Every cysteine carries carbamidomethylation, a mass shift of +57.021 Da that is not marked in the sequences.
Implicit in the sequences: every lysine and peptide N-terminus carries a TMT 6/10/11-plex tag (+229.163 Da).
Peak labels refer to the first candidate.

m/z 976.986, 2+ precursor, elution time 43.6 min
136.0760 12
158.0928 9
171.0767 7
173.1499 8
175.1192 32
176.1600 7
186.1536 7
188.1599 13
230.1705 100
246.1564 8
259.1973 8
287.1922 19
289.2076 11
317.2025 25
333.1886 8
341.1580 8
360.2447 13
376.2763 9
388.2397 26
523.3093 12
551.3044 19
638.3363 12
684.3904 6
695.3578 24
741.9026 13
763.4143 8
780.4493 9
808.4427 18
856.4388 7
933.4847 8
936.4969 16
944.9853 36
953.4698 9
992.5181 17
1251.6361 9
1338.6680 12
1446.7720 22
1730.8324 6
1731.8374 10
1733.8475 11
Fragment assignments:
175.1192,y1 +R
246.1564,y2 +A
333.1886,y3 +S
317.2025,b1 +S
388.2397,b2 +A
551.3044,b3 +Y
638.3363,b4 +S
695.3578,b5 +G
808.4427,b6 +L
936.4969,b7 +Q
158.0928,y1-NH3
953.4698,y9-CH4SO
1251.6361,y12-CH4SO
1338.6680,y13-CH4SO
289.2076,a1
360.2447,a2
523.3093,a3
780.4493,a6
944.9853,p-CH4SO^2
136.0760,imm. Y
230.1705,tag ion
Likeliest peptide: SAYSGLQSSSYLM[Oxidation]SAR - 99%
Modified residues: oxidation on M13
Monoisotopic mass: 1951.9512 Da
Intensity explained: 68%
Bonds covered: 10 of 15
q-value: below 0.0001
Source protein: Neurofilament light polypeptide (Nefl, P08551)
Residues: 423-438
Observed mass: 1951.957 Da

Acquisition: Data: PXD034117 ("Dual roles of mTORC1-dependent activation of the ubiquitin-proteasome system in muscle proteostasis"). Taxonomy: Mus musculus. Sample conditions: material: skeletal muscle. The enzyme used for digestion was trypsin. Analysis was carried out on Q Exactive HF.